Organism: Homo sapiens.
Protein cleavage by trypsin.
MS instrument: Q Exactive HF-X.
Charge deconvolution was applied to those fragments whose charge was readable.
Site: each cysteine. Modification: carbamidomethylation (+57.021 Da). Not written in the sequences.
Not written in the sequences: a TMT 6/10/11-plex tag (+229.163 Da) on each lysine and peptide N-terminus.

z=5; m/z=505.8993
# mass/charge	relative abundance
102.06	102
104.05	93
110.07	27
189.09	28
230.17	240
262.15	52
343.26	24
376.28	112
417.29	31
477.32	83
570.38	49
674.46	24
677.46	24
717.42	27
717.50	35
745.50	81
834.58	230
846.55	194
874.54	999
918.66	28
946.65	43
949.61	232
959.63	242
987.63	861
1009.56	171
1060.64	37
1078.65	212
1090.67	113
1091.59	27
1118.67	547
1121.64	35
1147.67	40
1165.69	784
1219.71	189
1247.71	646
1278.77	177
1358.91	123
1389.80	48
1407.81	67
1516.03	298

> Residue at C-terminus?
K, that is, lysine.

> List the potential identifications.
SKAELMEISEDKTK
Probability correct: 0.99

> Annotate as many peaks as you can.
376.28 -> y(1), 477.32 -> y(2), 834.58 -> y(3), 949.61 -> y(4), 1078.65 -> y(5), 1165.69 -> y(6), 1278.77 -> y(7), 1407.81 -> y(8), 674.46 -> b(2), 745.50 -> b(3), 874.54 -> b(4), 987.63 -> b(5), 1118.67 -> b(6), 1247.71 -> b(7), 1060.64 -> y(5)-H2O, 1147.67 -> y(6)-H2O, 1389.80 -> y(8)-H2O, 717.50 -> a(3), 846.55 -> a(4), 959.63 -> a(5), 1090.67 -> a(6), 1219.71 -> a(7), 102.06 -> imm E, 104.05 -> imm M, 230.17 -> intact tag

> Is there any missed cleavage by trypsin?
2 missed: after K2 and K12.

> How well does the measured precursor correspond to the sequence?
The calculated m/z comes out at 505.8991, for an error of +0.3 ppm.